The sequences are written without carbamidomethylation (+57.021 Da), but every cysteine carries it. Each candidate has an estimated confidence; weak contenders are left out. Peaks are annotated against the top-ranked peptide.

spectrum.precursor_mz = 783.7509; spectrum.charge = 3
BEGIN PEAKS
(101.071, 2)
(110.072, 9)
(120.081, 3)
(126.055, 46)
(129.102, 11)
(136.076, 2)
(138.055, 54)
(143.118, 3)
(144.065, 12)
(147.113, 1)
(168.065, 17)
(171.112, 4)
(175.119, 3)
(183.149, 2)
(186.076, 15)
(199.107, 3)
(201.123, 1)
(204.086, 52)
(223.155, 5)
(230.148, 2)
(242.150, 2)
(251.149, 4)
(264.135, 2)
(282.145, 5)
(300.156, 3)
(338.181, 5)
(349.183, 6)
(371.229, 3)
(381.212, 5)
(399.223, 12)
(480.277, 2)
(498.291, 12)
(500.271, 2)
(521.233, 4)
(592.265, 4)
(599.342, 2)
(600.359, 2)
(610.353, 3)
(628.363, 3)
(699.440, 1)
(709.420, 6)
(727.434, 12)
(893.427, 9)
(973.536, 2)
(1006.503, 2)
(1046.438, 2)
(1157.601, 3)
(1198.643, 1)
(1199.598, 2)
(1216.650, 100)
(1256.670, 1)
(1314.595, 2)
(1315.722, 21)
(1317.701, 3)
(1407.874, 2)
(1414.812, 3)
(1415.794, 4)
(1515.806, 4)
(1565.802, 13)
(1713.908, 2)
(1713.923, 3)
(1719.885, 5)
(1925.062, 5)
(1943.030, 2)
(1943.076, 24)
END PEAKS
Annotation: {"y1": 175.119, "y3": 349.183, "y5": 521.233, "y6": 592.265, "y9": 893.427, "y10": 1006.503, "y12": 1216.650, "y13": 1315.722, "y14": 1414.812, "y17": 1713.923, "b2": 230.148, "b6": 628.363, "b7": 727.434, "y12-18": 1198.643, "b6-18": 610.353, "b7-18": 709.420, "a7": 699.440, "oxonium HexNAc fragment": 138.055, "oxonium HexNAc fragment": 144.065, "oxonium HexNAc-2H2O": 168.065, "oxonium HexNAc-H2O": 186.076, "oxonium HexNAc": 204.086, "Y0": 1943.076, "internal-TP-28": 171.112, "internal-TP": 199.107, "internal-TV": 201.123, "internal-IAG": 242.150, "internal-TPT-18": 282.145, "internal-TPT": 300.156, "internal-PTTV": 399.223, "internal-PTTVV": 498.291}
Proposed peptide: KTPTTVVPLISTIAGDSSR with O-linked sugar of composition HexNAc2 (+406.159 Da); the site is not settled (probable, 90%)
Precursor neutral mass: 2348.231 Da

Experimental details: The sample is from Homo sapiens. The sample: strain: MCF7; material: whole cell lysate; extract: affinity pull-down on immobilised UNC0965 (biotinylated UNC0638). The enzyme used for digestion was trypsin. Spectrometer: Q Exactive. Fragment m/z values are singly charged equivalents where a charge could be assigned, and as recorded otherwise.